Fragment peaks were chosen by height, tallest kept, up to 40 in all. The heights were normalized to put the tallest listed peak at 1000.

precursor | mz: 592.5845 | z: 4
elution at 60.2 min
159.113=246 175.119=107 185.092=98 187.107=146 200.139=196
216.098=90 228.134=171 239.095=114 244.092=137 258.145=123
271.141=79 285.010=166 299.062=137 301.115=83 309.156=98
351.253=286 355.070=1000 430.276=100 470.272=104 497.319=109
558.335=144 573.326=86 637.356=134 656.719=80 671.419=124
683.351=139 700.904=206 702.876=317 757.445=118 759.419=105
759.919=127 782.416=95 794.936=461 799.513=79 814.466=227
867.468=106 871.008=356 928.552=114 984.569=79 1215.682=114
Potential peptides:
* [Carbamidomethyl]-ADGVNILNLGKTWEKLQLAAR [0.60]
* AD[Carbamidomethyl]GVNILNLGKTWEKLQLAAR [0.05]
Measured neutral mass: 2366.309 Da
Fragment assignments for the leading candidate:
  175.119 y1
  216.098 a2
  244.092 b2
  271.141 GVN internal
  301.115 b3
  430.276 y4
  558.335 y5
  656.719 y17^3
  671.419 y6
  700.904 y12^2
  757.445 y13^2
  799.513 y7
  814.466 y14^2
  871.008 y15^2
  928.552 y8
  984.569 y17^2
  1215.682 y10

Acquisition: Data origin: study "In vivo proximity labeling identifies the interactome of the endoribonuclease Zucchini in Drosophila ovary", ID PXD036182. The sample was taken from Drosophila melanogaster. Recorded for this sample: material: ovary; genotype: transgenic Zucchini-TurboID; treatment: bait: Zucchini-TurboID; extract: streptavidin-enriched biotinylated peptides. For digestion, trypsin was used. Fragmentation: HCD; instrument: Orbitrap Eclipse.